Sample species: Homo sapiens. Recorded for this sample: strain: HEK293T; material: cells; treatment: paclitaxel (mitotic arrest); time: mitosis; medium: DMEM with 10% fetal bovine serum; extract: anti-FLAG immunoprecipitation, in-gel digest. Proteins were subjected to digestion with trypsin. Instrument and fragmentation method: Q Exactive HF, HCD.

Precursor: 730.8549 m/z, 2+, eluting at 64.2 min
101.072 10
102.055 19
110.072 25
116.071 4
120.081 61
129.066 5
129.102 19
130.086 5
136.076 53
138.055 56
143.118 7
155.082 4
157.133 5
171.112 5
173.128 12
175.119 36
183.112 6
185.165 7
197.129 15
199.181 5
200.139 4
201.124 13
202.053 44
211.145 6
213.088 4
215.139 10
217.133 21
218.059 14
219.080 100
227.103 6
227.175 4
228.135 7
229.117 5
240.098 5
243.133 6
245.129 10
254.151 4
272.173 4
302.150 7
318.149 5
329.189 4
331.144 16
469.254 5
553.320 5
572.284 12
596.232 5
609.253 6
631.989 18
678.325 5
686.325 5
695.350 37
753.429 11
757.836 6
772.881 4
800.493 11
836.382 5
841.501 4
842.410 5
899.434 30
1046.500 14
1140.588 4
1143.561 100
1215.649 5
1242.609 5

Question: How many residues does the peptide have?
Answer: Length: 12 residues.

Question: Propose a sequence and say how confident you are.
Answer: AM(+15.99)VPFGFPEFFR, confident

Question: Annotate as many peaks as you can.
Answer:
- 175.12: y1
- 469.25: y3
- 695.35: y5
- 842.41: y6
- 899.43: y7
- 1046.50: y8
- 1143.56: y9
- 572.28: y9++
- 219.08: b2
- 318.15: b3
- 678.33: y5-NH3
- 686.33: y11-H2O++
- 155.08: b2-CH4SO
- 254.15: b3-CH4SO
- 197.13: int(VP)
- 217.13: int(PF-CO)
- 227.10: int(PE)
- 245.13: int(PF)
- 302.15: int(PFG)
- 102.06: imm. E
- 120.08: imm. F